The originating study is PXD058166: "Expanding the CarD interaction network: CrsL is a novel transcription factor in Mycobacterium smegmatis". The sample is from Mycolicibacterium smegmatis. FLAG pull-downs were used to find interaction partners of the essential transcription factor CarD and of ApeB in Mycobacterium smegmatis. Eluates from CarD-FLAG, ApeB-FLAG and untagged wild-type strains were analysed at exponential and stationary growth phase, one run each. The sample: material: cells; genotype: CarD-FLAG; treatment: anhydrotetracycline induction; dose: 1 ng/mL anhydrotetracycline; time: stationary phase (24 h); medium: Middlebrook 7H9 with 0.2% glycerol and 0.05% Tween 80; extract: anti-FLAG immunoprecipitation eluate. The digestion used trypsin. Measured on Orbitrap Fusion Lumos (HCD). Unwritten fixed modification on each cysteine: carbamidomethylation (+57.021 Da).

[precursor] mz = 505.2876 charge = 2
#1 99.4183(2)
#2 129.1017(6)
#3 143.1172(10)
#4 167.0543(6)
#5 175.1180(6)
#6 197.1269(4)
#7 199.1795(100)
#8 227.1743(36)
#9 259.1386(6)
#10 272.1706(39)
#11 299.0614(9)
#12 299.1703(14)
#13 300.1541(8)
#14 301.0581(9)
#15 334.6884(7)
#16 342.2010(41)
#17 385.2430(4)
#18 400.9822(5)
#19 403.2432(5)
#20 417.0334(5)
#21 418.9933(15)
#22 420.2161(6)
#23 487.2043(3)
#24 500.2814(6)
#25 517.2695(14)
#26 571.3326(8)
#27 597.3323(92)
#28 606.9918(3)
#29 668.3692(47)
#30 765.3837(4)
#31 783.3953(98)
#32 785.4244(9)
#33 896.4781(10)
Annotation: y1+ +R = 175.1180, y2+ +P = 272.1706, y4+ +VE = 500.2814, y5+ +P = 597.3323, y5++ = 299.1703, y6+ +A = 668.3692, y6++ = 334.6884, y7+ +D = 783.3953, y8+ +L = 896.4781, b2+ +LL = 227.1743, b3+ +D = 342.2010, y7-H2O+ = 765.3837, a2+ = 199.1795, int. PV = 197.1269, int. LDA = 300.1541
Proposed peptide: LLDAPVEPR 0.99
PTMs: none | Molecular formula: C45H76N12O14 | Calculated mass: 1008.5604 Da | Precursor error: +0.2 ppm | Residues the ladder does not order: V6-E7
Looks chimeric with: RVFPAVDVNPSGTR (3+), giving b3+ = 403.2432, y4+ = 420.2161, y5+ = 517.2695, b5+ = 571.3326, b7+ = 785.4244